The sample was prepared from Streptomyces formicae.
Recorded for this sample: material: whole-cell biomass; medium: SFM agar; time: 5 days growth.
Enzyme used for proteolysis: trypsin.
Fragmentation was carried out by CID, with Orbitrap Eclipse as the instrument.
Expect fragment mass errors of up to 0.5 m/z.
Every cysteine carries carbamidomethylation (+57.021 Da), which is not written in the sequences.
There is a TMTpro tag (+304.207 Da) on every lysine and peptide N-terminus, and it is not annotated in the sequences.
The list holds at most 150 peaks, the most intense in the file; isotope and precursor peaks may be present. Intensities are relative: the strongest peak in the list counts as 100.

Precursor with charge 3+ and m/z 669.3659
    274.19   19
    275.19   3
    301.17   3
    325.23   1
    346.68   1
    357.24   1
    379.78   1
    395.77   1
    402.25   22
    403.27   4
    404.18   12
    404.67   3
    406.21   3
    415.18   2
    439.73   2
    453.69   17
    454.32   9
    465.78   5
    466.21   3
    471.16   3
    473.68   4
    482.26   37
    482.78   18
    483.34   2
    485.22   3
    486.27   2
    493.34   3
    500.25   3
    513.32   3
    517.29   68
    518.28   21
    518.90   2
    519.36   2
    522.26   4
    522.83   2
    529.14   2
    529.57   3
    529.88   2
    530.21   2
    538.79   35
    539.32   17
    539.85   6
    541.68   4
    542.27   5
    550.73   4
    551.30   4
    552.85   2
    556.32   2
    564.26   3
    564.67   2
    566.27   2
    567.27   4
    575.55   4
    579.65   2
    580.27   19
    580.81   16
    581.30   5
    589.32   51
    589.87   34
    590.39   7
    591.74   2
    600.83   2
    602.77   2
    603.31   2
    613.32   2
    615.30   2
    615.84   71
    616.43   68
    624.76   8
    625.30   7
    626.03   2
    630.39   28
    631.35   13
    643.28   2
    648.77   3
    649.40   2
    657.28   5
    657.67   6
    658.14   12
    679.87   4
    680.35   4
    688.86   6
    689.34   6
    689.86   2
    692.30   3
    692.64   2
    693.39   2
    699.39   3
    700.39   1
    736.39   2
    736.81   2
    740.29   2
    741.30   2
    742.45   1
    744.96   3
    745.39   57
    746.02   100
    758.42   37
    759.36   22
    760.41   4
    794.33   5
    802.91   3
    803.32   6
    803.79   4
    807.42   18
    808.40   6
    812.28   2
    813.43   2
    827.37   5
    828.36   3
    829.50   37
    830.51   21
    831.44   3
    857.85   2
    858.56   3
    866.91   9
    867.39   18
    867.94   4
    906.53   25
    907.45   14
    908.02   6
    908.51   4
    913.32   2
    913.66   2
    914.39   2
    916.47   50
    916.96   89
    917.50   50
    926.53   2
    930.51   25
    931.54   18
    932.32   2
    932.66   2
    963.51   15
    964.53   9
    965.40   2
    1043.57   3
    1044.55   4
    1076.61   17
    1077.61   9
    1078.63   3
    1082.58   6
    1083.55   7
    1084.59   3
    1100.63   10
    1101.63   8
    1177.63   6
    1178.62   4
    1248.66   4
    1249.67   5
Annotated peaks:
- y2, 274.19
- y3, 402.25
- y4, 517.29
- y5, 630.39
- y6, 758.42
- y7, 829.50
- y8, 930.51
- y8^2+, 465.78
- y9, 1043.57
- y9^2+, 522.26
- y10, 1100.63
- y12^2+, 658.14
- b1, 406.21
- b2, 493.34
- b3, 564.26
- b5, 807.42
- b5^2+, 404.18
- b6, 906.53
- b7, 963.51
- b7^2+, 482.26
- b8, 1076.61
- b8^2+, 538.79
- b9, 1177.63
- b9^2+, 589.32
- b10, 1248.66
- b10^2+, 624.76
- b12^2+, 745.39
- b14^2+, 867.39
- b15^2+, 916.96
- y4-17, 500.25
- b9-18^2+, 580.27
- b10-18^2+, 615.84
- y3 isotope, 403.27
- y4 isotope, 518.28
- y5 isotope, 631.35
- y6 isotope, 759.36
- b5 isotope, 808.40
- y7 isotope, 830.51
- b6 isotope, 907.45
- y8 isotope, 931.54
- b7 isotope, 964.53
- b8 isotope, 1077.61
- y10 isotope, 1101.63
- b9 isotope, 1178.62
Ranking:
1. TSAQDVGLTAQLDQVR	confident
Chemical formula: C78[13C]7H145N23[15N]2O30; Monoisotopic mass: 2005.0765 Da; Mass error: -0.3 ppm; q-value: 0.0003; Source protein: Protein GrpE (grpE, A0A291QC18); Position in protein: 51-66; Organism: Streptomyces formicae; Observed mass: 2005.076 Da; Residues whose order the peaks leave open: none